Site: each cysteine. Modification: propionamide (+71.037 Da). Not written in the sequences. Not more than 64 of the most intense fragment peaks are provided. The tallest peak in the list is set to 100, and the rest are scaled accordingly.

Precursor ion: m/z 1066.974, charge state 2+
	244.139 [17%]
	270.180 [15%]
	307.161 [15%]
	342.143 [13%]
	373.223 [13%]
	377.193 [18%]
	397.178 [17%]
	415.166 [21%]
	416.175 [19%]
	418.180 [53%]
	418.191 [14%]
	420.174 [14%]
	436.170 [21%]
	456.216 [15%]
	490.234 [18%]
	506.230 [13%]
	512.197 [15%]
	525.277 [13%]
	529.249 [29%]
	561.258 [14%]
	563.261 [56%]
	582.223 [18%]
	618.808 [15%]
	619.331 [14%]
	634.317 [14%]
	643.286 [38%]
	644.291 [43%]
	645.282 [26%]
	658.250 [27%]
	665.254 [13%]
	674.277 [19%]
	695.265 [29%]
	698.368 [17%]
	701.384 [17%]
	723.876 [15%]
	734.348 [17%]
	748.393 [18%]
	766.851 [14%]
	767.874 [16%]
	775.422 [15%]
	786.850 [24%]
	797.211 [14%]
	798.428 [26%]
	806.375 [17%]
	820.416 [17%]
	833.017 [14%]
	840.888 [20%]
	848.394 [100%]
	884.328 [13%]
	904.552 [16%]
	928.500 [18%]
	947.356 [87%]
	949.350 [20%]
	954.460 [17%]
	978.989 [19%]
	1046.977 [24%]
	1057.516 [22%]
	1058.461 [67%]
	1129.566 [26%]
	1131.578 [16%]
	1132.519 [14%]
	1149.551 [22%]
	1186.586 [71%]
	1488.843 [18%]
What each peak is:
y(8)	848.39
b(8)	947.36
y(12)	1186.59
precursor-NH3++	1058.46
y(5)	563.26
y(11)	1129.57
y(3)	377.19
b(5)	512.20
Plausible peptides: {"(pyro)-ELGDDCNFGPALGEVGEAMR": "40%"}
Measured neutral mass: 2131.933 Da

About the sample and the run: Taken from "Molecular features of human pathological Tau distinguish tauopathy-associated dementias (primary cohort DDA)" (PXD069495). Material from Homo sapiens was analysed. Recorded for this sample: material: cerebral cortex; clinical group: Alzheimer disease; extract: sarkosyl-insoluble fraction. The peptides come from proteins digested with trypsin. The peptides were measured on timsTOF Pro.